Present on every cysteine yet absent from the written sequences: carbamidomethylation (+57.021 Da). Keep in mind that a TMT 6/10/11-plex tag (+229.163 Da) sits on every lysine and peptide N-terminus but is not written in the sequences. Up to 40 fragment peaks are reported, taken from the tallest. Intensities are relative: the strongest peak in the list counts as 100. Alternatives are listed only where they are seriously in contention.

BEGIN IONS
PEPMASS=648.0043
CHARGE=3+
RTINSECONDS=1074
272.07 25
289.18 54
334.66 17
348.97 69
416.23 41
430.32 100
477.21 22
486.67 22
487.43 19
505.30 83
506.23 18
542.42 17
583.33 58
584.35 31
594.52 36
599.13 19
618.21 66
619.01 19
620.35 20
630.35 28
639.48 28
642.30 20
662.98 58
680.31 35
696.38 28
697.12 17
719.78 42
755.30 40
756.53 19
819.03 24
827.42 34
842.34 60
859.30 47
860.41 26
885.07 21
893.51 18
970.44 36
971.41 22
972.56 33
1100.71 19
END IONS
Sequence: THDLYIQSHISENR (0.99)
Mods: only the fixed ones
Precursor error: +0.2 ppm
Matched intensity: 80%
Source protein: Guanine deaminase (Gda, Q9R111)
Protein positions: 232-245
Measured neutral mass: 1940.991 Da
Stretches of unproven order: T1-D3, S11-E12, N13-R14
Labelled peaks:
- y_2-NH3, 272.07
- y_2, 289.18
- b_4 2+, 348.97
- y_10 3+, 416.23
- b_5 2+, 430.32
- y_8-NH3 2+ or y_8-H2O 2+, 477.21
- y_4, 505.30
- y_4 M+1, 506.23
- y_9 2+, 542.42
- b_3, 583.33
- b_8 2+, 594.52
- y_5, 618.21
- y_5 M+1, 619.01
- parent-H2O 3+, 642.30
- b_9 2+, 662.98
- y_11 2+, 680.31
- b_4, 696.38
- b_10 2+, 719.78
- y_6, 755.30
- b_12 2+, 827.42
- y_7, 842.34
- b_5, 859.30
- b_5 M+1, 860.41
- y_8, 970.44
- y_8 M+1, 971.41
- b_6, 972.56
- b_7, 1100.71

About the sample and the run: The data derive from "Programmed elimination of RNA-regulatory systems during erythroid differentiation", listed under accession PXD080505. Species in the dataset: Homo sapiens and Mus musculus. Sample details: material: sorted blood reticulocytes; method: TMT multiplexed, SPS-MS3 with FAIMS; fraction: BPRP fraction 01. Proteins were proteolysed with trypsin. The technique used to fragment the peptides was CID. Fragment m/z values are accurate only to about 0.5.